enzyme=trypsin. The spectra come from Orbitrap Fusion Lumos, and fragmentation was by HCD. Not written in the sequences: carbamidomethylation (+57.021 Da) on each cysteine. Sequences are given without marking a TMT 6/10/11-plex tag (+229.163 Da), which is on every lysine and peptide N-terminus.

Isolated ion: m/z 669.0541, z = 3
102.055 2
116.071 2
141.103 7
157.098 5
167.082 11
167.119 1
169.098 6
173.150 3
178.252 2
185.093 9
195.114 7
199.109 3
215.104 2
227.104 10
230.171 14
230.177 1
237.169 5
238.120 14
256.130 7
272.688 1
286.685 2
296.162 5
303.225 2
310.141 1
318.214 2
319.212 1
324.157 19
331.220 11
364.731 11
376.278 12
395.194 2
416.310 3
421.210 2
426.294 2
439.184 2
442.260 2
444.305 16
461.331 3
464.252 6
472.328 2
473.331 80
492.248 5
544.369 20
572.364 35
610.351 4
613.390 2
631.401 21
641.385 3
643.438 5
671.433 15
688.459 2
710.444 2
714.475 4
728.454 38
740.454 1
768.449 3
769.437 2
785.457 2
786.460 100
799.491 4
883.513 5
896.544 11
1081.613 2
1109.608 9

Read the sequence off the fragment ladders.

Given a precursor m/z of 669.0541 and a charge of 3+, the neutral mass equals 2004.140 Da.

y ladder, read from the C-terminal end, beginning with water plus a proton (19.018):
y1 376.278: +357.260 = K(+229.16)
y2 473.331: +97.053 = P
y3 544.369: +71.038 = A
y4 631.401: +87.032 = S
y5 728.454: +97.053 = P
y6 799.491: +71.037 = A
y7 896.544: +97.053 = P
MH+ - last y ion: 1108.60 = an unread stretch

For the b series, read from the N-terminus and start from a proton (1.007):
b1 331.220: +330.213 = T with the terminal +229.16
b2 444.305: +113.085 = L/I
b3 572.364: +128.059 = Q
b4 671.433: +99.069 = V
b5 786.460: +115.027 = D
b6 883.513: +97.053 = P
b8 1109.608: +226.095 = a gap (could be E + P, in either order)

Result: TLQVDP<gap 226.095>PAPSAPK, incomplete where a mass is shown. Read L as L or I.

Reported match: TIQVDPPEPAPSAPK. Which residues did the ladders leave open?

PE accounts for the 226.095 gap (calc. 226.095).
Calculated mass 2004.130 Da; observed 2004.140 Da.

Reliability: 0.99
Identified fragments:
| m/z | ion |
|---|---|
| 786.460 | b5 |
| 473.331 | y2 |
| 728.454 | y5 |
| 572.364 | b3 |
| 631.401 | y4 |
| 544.369 | y3 |
| 324.157 | internal-PPE |
| 444.305 | b2 |
| 671.433 | b4 |
| 230.171 | whole tag |
| 238.120 | internal-APS-H2O |
| 376.278 | y1 |
| 896.544 | y7 |
| 331.220 | b1 |
| 364.731 | y5 2+ |
| 167.082 | internal-PS-H2O |
| 227.104 | internal-PE |
| 185.093 | internal-PS |
| 1109.608 | b8 |
| 141.103 | internal-PA-CO |
| 195.114 | internal-PP |
| 256.130 | internal-APS |
| 169.098 | internal-PA |
| 157.098 | internal-PS-CO |
| 237.169 | y2 2+ |
| 643.438 | a4 |
| 492.248 | internal-PPEPA |
| 883.513 | b6 |
| 799.491 | y6 |
| 610.351 | y10 2+ |
| 416.310 | a2 |
| 199.109 | internal-PE-CO |
| 768.449 | b5-H2O |
| 303.225 | a1 |
| 1081.613 | a8 |
| 769.437 | b5-NH3 |
| 613.390 | y4-H2O |
| 710.444 | y5-H2O |
| 421.210 | internal-PPEP |
| 102.055 | immonium E |
| 215.104 | internal-VD |
| 426.294 | b2-H2O |
| 439.184 | internal-DPPE |
| 395.194 | internal-PEPA |
| 167.119 | internal-PP-CO |
| 272.688 | y3 2+ |
| 310.141 | internal-DPP |